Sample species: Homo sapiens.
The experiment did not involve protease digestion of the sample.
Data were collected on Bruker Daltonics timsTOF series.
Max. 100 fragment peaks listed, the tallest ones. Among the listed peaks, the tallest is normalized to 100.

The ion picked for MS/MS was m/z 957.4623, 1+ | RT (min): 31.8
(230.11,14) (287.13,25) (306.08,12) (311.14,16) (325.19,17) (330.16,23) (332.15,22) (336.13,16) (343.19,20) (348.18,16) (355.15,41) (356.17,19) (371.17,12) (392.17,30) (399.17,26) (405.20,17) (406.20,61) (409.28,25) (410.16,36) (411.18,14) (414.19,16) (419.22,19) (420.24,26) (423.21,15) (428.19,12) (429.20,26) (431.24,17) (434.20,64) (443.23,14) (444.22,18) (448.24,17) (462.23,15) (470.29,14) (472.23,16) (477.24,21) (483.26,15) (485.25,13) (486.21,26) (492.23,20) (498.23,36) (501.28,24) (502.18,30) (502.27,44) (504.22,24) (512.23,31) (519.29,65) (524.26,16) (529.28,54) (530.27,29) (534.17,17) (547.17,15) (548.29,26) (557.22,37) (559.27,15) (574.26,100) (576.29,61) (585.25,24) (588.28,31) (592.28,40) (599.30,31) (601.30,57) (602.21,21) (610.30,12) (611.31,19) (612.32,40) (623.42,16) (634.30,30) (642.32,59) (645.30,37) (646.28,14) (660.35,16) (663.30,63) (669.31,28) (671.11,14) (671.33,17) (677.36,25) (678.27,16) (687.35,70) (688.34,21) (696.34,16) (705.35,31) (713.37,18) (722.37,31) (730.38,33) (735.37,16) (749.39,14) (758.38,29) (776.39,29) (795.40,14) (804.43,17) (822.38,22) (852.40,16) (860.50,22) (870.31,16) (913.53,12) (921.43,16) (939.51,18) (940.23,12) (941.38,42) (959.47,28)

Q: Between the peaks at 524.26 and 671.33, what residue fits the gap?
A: The residue mass of phenylalanine (F) is 147.07, which matches the gap of 147.07.

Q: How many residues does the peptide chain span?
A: Peptide length = 9 residues.

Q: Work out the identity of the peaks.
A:
- y4, 411.18
- y5 +L, 524.26
- y6 +F, 671.33
- b3 +GTQ, 287.13
- b4 +F, 434.20
- b6 +LS, 634.30
- b7 +A, 705.35
- b8 +A, 776.39
- b8-H2O, 758.38
- a4, 406.20
- a7, 677.36

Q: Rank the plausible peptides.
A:
* GTQFLSAAY 0.99

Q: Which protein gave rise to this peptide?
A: Pre-mRNA-processing factor 17 (CDC40, O60508), residues 344 to 352.

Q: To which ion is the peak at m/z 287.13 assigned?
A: The ion b3 gives the peak at m/z 287.13; it corresponds to the first 3 residues (GTQ), charge 1+.

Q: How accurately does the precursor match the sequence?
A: m/z calculated: 957.4676. Resulting error: -5.6 ppm.